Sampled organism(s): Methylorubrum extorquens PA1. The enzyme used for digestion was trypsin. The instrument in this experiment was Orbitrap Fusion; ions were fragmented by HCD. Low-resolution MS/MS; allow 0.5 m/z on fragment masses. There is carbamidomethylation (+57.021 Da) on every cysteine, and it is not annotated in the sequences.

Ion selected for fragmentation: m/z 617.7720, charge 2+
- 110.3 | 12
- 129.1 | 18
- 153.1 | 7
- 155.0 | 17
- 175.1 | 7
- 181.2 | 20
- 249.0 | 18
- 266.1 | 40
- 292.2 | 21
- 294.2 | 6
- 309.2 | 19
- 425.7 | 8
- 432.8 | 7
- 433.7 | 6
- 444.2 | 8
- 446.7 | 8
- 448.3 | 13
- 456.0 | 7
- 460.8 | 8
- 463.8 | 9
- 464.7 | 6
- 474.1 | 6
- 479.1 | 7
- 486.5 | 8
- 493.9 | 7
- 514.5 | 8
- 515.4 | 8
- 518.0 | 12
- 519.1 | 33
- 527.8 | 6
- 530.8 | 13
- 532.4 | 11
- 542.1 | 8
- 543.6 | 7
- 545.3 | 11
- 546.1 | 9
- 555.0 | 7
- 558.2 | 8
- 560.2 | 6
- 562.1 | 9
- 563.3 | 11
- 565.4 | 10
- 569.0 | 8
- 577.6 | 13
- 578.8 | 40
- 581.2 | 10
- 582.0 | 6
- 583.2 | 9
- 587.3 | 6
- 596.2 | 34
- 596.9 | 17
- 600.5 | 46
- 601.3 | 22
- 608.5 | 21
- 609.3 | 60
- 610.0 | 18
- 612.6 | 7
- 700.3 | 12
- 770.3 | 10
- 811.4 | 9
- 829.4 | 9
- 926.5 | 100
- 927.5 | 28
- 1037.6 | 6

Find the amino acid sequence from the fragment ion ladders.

For precursor m/z 617.7720 and charge 2+: neutral mass 1233.529 Da.

The y series is read from the C-terminus and starts from water plus a proton (19.018):
y1 175.1: +156.1 = R
y3 448.3: +273.2 = maybe C(+57.02) + L/I, or S + W; order not shown
y4 563.3: +115.0 = D
y5 700.3: +137.0 = H
y6 829.4: +129.1 = E
y7 926.5: +97.1 = P
From the last y ion to the intact peptide (MH+): 308.0 = a gap, left open

The b series is read from the N-terminus and starts from a proton (1.007):
b 181.2: +180.2 = a gap, left open
b 309.2: +128.0 = K/Q

Sequence with mass gaps: [gap 180.2](K/Q)PEHD[gap 273.2]R.

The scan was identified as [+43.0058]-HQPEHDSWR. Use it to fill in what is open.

[+43.0058]-H weighs 180.065, for the gap of 180.2.
SW weighs 273.111, for the gap of 273.2.
Total: 1233.528 Da calculated, 1233.529 Da from the precursor.

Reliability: fairly confident, 85%
Peak assignments: 153.1 [a1] | 175.1 [y1] | 181.2 [b1] | 292.2 [b2-NH3] | 309.2 [b2] | 448.3 [y3] | 463.8 [y7++] | 527.8 [y8++] | 530.8 [b8++] | 545.3 [y4-H2O] | 563.3 [y4] | 700.3 [y5] | 770.3 [b6-NH3] | 811.4 [y6-H2O] | 829.4 [y6] | 926.5 [y7] | 927.5 [y7 iso1] | 1037.6 [y8-NH3]